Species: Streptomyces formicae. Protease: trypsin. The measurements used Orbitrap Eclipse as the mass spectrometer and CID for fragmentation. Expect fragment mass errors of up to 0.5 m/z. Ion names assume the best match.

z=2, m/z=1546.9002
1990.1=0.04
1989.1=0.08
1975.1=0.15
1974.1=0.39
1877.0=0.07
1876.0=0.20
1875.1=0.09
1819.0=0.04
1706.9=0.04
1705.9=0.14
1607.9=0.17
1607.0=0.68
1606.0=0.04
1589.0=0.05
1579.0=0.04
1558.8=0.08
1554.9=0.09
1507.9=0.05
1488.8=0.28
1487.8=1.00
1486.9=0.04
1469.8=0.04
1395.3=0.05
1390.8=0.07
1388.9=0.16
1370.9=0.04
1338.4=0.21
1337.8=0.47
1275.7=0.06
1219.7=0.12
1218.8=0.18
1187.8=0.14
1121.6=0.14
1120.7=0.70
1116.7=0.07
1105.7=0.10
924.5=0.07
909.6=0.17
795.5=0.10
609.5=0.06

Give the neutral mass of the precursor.
Using (m/z − 1.00728) × 2, the mass is 3091.786 Da.

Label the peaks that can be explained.
609.5 = y3 +TGK[TMTpro] | 795.5 = y4 +W | 924.5 = y5 +E | 1120.7 = y7 +PV | 1219.7 = y8 +V | 1390.8 = y10 +GN | 1487.8 = y11 +P | 1558.8 = y12 +A | 1705.9 = y13 +F | 1819.0 = y14 +L | 1876.0 = y15 +G | 1989.1 = y16 +L | 1337.8 = y20^2 | 1606.0 = b10 | 1469.8 = y11-18 | 1370.9 = b8-17 | 1589.0 = b10-17 | 1121.6 = y7 M+1 | 1488.8 = y11 M+1 | 1706.9 = y13 M+1 | 1877.0 = y15 M+1 | 1990.1 = y16 M+1

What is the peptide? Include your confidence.
[TMTpro]-NGK[TMTpro]PVLGLFAPGNVPVEWTGK[TMTpro] (0.99)

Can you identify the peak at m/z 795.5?
Peak m/z 795.5 -> y4: the last 4 residues (WTGK), charge 1+.

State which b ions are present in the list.
b10.

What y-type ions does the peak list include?
y3, y4, y5, y7, y8, y10, y11, y12, y13, y14, y15, y16 and y20.